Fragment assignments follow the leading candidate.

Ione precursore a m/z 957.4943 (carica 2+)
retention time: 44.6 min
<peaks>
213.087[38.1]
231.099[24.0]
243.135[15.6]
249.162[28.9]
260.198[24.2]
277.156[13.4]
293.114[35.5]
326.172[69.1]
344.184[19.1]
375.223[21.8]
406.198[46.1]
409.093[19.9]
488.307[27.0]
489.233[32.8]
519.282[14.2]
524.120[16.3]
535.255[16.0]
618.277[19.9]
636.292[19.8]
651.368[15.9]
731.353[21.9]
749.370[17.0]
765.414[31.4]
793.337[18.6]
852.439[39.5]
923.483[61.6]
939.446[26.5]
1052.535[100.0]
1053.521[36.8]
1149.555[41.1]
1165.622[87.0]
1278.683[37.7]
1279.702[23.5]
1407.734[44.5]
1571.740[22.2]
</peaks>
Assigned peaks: [(260.20, "y2"), (375.22, "y3"), (488.31, "y4"), (651.37, "y5"), (765.41, "y6"), (852.44, "y7"), (923.48, "y8"), (1052.54, "y9"), (1165.62, "y10"), (1278.68, "y11"), (1407.73, "y12"), (231.10, "b2"), (344.18, "b3"), (636.29, "b5"), (749.37, "b6"), (1149.56, "b10"), (213.09, "b2-H2O"), (326.17, "b3-H2O"), (489.23, "b4-H2O"), (618.28, "b5-H2O"), (731.35, "b6-H2O"), (243.14, "int(EL)"), (249.16, "int(LY-CO)"), (277.16, "int(LY)"), (293.11, "int(YE)"), (406.20, "int(LYE)"), (519.28, "int(LYEL)")]
First choice: ETLYELIEASNYLDIK - 99%
Modifications: none; Calculated monoisotopic mass: 1912.9670 Da; Explained intensity: 84%; Measured neutral mass: 1912.974 Da; Stretches of unproven order: E1-T2, I15-K16

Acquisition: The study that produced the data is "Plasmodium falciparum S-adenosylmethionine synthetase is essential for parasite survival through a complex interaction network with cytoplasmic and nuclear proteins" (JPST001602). Sample details: organism: Plasmodium falciparum; strain: NF54; extract: streptavidin pull-down of biotinylated proteins; method: nanoLC-MS/MS Orbitrap Exploris 480 DDA positive mode. Protease for the digest: trypsin. Fragmentation technique: HCD.